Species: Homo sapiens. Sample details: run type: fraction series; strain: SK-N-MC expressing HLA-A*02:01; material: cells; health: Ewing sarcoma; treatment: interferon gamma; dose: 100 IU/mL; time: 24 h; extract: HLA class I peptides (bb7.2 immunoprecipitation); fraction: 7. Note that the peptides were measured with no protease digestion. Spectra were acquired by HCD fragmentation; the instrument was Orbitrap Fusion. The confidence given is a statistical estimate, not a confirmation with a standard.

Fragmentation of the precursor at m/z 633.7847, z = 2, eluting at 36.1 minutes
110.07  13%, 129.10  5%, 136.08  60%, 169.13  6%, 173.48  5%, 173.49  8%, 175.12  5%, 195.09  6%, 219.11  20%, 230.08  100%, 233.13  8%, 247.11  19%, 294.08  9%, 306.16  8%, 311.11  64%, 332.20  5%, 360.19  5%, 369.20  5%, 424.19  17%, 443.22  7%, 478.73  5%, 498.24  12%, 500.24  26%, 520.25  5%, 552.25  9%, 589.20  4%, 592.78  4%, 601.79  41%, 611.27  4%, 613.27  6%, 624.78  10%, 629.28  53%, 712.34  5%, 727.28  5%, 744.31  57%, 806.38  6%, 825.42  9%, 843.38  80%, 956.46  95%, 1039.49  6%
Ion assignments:
ion	m/z
y(2) +RM	306.16
y(3) +H	443.22
y(4) +G	500.24
y(5) +E	629.28
y(6) +D	744.31
y(7) +V	843.38
y(8) +I	956.46
y(8)^2+	478.73
y(9)^2+ +M(+15.99)	552.25
b(2) +YM(+15.99)	311.11
b(3) +I	424.19
y(5)-18	611.27
y(6)-17	727.28
y(9)-64	1039.49
y(9)-64^2+	520.25
b(2)-64	247.11
b(3)-64	360.19
parent-64^2+	601.79
parent-18^2+	624.78
int(GH)	195.09
imm. H	110.07
imm. Y	136.08
Putative IDs: {"YM(+15.99)IVDEGHRM": "99%"}
Monoisotopic mass: 1265.5533 Da
Bond coverage: 8 of 9
Neutral mass: 1265.555 Da
Order not fixed by the main ion series: R9-M10